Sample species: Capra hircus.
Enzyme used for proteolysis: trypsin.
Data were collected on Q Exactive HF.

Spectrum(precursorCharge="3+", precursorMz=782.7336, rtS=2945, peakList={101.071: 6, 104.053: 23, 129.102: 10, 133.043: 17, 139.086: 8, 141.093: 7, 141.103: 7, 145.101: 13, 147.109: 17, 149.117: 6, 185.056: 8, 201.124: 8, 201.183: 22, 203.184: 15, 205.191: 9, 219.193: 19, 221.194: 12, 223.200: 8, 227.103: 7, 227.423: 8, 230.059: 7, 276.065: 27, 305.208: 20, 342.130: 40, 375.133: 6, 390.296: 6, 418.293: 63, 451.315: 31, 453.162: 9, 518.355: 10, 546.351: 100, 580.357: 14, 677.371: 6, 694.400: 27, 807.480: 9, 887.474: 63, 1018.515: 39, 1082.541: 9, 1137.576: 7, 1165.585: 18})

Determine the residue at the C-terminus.
The residue is lysine (K).

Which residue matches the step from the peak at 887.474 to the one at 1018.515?
Gap 131.041: methionine (M), residue mass 131.040.

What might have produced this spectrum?
[iTRAQ8plex]-IQPEDMFVC[Carbamidomethyl]DINEK[iTRAQ8plex]
Confidence: very high, 99%
Alternatives: none close

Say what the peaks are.
101.071: immonium Q | 104.053: immonium M | 133.043: immonium C(cam) | 227.103: PE internal | 276.065: C[Carbamidomethyl]D internal | 305.208: tag ion | 342.130: PED internal | 375.133: VC[Carbamidomethyl]D internal | 390.296: a(1) | 418.293: b(1) | 451.315: y(1) | 518.355: a(2) | 546.351: b(2) | 580.357: y(2) | 677.371: y(3)-NH3 | 694.400: y(3) | 807.480: y(4) | 887.474: b(5) | 1018.515: b(6) | 1082.541: y(6) | 1165.585: b(7)

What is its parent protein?
Methylthioribulose-1-phosphate dehydratase (APIP, A0A452G4N6), residues 68 to 81.